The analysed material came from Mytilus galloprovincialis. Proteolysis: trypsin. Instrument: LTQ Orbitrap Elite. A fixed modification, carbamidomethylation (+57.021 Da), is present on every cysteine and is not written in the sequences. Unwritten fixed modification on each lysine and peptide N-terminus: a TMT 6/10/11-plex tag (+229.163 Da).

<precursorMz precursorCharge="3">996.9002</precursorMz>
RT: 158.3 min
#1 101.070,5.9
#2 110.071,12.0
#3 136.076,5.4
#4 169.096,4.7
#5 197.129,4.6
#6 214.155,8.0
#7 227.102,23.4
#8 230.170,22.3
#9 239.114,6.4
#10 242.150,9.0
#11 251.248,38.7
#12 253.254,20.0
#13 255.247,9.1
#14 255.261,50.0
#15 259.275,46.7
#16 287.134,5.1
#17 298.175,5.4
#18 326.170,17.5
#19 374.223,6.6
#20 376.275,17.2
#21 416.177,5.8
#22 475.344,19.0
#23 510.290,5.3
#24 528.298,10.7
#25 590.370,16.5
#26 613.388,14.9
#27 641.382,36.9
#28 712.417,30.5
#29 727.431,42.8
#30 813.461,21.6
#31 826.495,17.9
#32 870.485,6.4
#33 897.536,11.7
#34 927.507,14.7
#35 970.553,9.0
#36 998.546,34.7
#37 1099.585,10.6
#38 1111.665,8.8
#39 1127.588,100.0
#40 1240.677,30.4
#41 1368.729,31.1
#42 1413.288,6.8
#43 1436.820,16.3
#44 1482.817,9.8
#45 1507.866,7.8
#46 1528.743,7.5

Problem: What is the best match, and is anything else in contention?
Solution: SGPGIATGGAEIQIAPEVLTAVHDVK, 99%

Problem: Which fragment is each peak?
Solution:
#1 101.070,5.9 imm. Q
#2 110.071,12.0 imm. H
#3 136.076,5.4 n/a
#4 169.096,4.7 internal-AP
#5 197.129,4.6 n/a
#6 214.155,8.0 internal-IQ-CO
#7 227.102,23.4 internal-PE
#8 230.170,22.3 tag ion
#9 239.114,6.4 n/a
#10 242.150,9.0 internal-IQ
#11 251.248,38.7 n/a
#12 253.254,20.0 n/a
#13 255.247,9.1 n/a
#14 255.261,50.0 n/a
#15 259.275,46.7 n/a
#16 287.134,5.1 internal-ATGG
#17 298.175,5.4 n/a
#18 326.170,17.5 internal-PEV
#19 374.223,6.6 b2
#20 376.275,17.2 y1
#21 416.177,5.8 n/a
#22 475.344,19.0 y2
#23 510.290,5.3 b4-H2O
#24 528.298,10.7 b4
#25 590.370,16.5 y3
#26 613.388,14.9 a5
#27 641.382,36.9 b5
#28 712.417,30.5 b6
#29 727.431,42.8 y4
#30 813.461,21.6 b7
#31 826.495,17.9 y5
#32 870.485,6.4 b8
#33 897.536,11.7 y6
#34 927.507,14.7 b9
#35 970.553,9.0 a10
#36 998.546,34.7 b10
#37 1099.585,10.6 a11
#38 1111.665,8.8 y8
#39 1127.588,100.0 b11
#40 1240.677,30.4 b12
#41 1368.729,31.1 b13
#42 1413.288,6.8 n/a
#43 1436.820,16.3 y11
#44 1482.817,9.8 n/a
#45 1507.866,7.8 y12
#46 1528.743,7.5 n/a